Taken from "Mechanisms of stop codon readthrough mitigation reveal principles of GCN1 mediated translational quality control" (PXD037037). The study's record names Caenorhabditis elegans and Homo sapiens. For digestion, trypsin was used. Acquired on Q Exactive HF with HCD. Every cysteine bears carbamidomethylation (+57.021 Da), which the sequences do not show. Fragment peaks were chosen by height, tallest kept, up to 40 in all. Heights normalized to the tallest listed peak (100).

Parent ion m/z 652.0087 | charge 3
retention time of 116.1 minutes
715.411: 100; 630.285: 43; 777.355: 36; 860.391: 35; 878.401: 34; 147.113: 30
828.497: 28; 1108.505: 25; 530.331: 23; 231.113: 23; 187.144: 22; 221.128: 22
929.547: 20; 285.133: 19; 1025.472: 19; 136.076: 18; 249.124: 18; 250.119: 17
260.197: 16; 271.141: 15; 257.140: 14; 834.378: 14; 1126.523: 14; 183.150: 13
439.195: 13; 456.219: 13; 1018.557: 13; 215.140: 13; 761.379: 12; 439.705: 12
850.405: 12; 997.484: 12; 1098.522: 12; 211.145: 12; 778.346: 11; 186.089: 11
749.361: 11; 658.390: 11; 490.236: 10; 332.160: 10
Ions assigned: {"y1 +K": 147.113, "y2 +I": 260.197, "y5 +GNV": 530.331, "y6 +Q": 658.390, "y7 +G": 715.411, "y8 +L": 828.497, "y9 +T": 929.547, "b5": 630.285, "b6 +F": 777.355, "b7 +T": 878.401, "b7(2+)": 439.705, "b8 +F": 1025.472, "b9 +T": 1126.523, "b7-H2O": 860.391, "b9-H2O": 1108.505, "a6": 749.361, "a7": 850.405, "a9": 1098.522, "GQ internal": 186.089, "TL-CO internal": 187.144, "TL internal": 215.140, "FT-CO internal": 221.128, "FT-H2O internal": 231.113, "FT internal": 249.124, "GNV internal": 271.141}
Putative IDs:
#1 TRNEEFTFTLGQGNVIK (prob. 0.99)
PTMs: none | Formula: C86H136N24O28 | Calculated mass: 1952.9956 Da | Cleavages seen: 10 of 16 | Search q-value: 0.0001 | Protein match: peptidylprolyl isomerase (fkb-1, Q20107) | Protein positions: 67-83 | Protein's organism: Caenorhabditis elegans | Precursor neutral mass: 1953.004 Da | Residues whose order the peaks leave open: T1-E5, G13-V15